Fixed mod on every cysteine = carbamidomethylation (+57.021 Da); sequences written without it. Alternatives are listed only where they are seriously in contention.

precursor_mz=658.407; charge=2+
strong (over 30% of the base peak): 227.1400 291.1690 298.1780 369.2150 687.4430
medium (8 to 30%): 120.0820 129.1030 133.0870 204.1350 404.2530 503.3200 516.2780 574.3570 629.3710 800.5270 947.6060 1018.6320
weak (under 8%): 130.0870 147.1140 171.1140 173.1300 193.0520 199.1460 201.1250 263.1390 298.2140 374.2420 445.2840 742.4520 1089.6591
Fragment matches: b3 298.1780 | b2 227.1400 | b4 369.2150 | y3 291.1690 | y7 687.4430 | y6 574.3570 | y8 800.5270 | b5 516.2780 | y9 947.6060 | y4 404.2530 | immonium F 120.0820 | b6 629.3710 | y10 1018.6320 | y5 503.3200 | y2 204.1350 | y1-H2O 129.1030 | internal LS-CO 173.1300 | internal LS 201.1250 | internal VA 171.1140 | y1 147.1140 | a2 199.1460 | b7 742.4520 | internal LLA 298.2140 | internal AFLL 445.2840 | y11 1089.6591 | y1-NH3 130.0870
First choice: [Formyl]-VVAAFLLAVLSGK
Assignment confidence: fairly high, 90%
Chemical formula: C63H106N14O16; Observed mass: 1314.799 Da; Order not shown by the fragments: V1-V2

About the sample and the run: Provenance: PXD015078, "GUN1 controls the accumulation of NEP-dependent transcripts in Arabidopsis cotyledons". Biological source: Arabidopsis thaliana. Experimental condition: strain: Col-0; genotype: wild type; material: seedlings (cotyledons); treatment: lincomycin; time: 6 days after sowing; extract: soluble protein fraction. Proteolysis: trypsin. For these measurements the instrument was Q Exactive.